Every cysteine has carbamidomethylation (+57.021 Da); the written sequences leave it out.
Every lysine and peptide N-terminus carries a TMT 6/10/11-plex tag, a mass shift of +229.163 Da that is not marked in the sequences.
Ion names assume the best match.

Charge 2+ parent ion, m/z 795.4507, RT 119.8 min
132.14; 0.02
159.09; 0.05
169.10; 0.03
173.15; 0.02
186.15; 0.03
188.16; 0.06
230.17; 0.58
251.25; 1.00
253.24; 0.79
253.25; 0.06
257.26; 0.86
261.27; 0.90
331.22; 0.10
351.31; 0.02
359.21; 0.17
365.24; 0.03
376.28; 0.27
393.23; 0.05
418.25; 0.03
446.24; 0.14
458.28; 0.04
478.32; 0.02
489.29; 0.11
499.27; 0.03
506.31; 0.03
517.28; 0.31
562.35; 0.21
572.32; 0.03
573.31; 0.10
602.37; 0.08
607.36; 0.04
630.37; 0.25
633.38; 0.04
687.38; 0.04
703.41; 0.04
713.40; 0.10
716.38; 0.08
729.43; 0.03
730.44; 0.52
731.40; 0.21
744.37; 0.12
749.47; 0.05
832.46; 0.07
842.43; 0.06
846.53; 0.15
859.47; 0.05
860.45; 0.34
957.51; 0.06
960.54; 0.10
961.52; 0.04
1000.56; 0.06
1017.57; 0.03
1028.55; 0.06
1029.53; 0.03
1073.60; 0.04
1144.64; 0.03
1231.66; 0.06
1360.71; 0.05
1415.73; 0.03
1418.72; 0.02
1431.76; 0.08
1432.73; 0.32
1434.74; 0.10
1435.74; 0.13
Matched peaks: Imm-W 159.09, cleaved tag 230.17, a1 331.22, b1 359.21, y1 376.28, a2 418.25, b2 446.24, a3 489.29, b3-H2O 499.27, b3 517.28, y2 562.35, a4 602.37, b4 630.37, b5-H2O 713.40, y4 730.44, a6 832.46, b6 860.45, b7 957.51, y6 960.54, a8 1000.56, b8 1028.55
Leading candidate: ESALTEPAWK (confidence 99%)
Modified residues: only the fixed ones | Calculated monoisotopic mass: 1588.8867 Da | Precursor mass error: +0.1 ppm | Backbone bonds with an ion: 8 of 9 | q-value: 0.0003 | Protein's organism: Mytilus galloprovincialis

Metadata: The analysed material came from Mytilus galloprovincialis. Experimental condition: run type: fraction series; material: gills; mixed conditions: control, solvent control (acetone) and TDCPP 10 µg/L at 7 and 28 days; extract: high pH reversed-phase peptide fraction; fraction: fraction 4. Protease: trypsin. MS/MS acquired on LTQ Orbitrap Elite.